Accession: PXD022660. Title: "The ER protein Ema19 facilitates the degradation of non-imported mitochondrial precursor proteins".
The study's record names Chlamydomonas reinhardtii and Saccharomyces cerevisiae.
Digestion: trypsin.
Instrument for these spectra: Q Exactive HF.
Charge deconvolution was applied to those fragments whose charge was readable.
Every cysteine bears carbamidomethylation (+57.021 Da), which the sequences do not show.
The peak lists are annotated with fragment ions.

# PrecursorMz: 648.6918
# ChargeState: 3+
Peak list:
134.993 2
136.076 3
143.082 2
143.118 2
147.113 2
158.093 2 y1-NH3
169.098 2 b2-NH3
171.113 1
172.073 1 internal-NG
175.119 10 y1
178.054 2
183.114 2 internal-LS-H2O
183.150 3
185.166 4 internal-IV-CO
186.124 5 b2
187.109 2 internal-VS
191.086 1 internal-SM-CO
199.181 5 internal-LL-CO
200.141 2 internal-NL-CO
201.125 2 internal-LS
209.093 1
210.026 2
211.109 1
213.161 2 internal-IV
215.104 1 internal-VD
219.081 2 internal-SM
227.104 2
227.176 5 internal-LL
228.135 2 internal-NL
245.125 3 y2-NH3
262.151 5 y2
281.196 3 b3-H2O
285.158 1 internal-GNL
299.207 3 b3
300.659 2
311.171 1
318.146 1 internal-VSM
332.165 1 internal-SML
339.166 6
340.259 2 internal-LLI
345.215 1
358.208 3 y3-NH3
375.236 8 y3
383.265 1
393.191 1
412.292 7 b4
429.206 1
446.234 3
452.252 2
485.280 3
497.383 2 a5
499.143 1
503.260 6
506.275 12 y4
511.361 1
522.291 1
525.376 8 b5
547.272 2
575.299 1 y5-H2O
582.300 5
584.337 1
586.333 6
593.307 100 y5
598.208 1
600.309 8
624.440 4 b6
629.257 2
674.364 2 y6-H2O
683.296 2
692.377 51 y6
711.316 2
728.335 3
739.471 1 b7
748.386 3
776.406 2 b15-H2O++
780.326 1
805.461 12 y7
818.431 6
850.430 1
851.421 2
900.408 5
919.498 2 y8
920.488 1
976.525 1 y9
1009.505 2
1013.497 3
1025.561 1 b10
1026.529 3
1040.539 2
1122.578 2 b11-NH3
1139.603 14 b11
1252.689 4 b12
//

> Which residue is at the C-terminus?
Arginine, R.

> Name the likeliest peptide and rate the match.
GKLLIVDDNGNLVSMLSR (99%)

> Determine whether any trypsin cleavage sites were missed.
The number of missed sites is 1: after K2.

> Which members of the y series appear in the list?
y1, y2, y3, y4, y5, y6, y7, y8 and y9.

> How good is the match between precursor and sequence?
Calculation gives m/z 648.6909, hence an error of +1.3 ppm.